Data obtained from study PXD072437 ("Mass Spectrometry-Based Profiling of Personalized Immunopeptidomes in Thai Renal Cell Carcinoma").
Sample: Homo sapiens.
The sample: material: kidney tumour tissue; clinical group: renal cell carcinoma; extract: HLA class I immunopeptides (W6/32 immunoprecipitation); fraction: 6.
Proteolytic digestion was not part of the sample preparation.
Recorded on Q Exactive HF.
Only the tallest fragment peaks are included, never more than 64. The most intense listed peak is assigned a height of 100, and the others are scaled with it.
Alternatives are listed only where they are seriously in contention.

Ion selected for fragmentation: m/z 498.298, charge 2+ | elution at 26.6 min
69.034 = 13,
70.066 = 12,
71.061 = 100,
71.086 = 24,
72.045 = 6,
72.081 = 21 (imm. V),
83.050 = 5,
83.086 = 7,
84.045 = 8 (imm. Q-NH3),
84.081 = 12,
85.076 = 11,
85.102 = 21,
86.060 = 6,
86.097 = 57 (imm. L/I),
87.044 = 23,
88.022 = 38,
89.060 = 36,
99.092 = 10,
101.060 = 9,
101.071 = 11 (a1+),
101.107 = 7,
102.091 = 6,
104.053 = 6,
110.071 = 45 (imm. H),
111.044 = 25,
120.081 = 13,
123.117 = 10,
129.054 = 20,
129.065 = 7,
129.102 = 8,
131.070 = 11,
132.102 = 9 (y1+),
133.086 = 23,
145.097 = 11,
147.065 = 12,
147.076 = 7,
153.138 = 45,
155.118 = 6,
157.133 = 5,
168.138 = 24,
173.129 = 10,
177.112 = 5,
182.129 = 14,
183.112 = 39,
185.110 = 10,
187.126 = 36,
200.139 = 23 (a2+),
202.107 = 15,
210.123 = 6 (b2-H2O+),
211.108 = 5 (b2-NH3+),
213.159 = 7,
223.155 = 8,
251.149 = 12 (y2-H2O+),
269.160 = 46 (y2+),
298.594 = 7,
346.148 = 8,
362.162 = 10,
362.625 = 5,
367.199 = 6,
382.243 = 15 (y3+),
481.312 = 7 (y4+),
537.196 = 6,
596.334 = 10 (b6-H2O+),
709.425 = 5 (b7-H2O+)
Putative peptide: QVSSLVLHI
Probability: 98%
Other contenders: -
Calculated mass: 994.5811 Da; Intensity explained: 27%; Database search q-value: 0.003; Protein match: Ras GTPase-activating protein 1 (RASA1, P20936); Residues: 592-600; Order not fixed by the main ion series: Q1-L5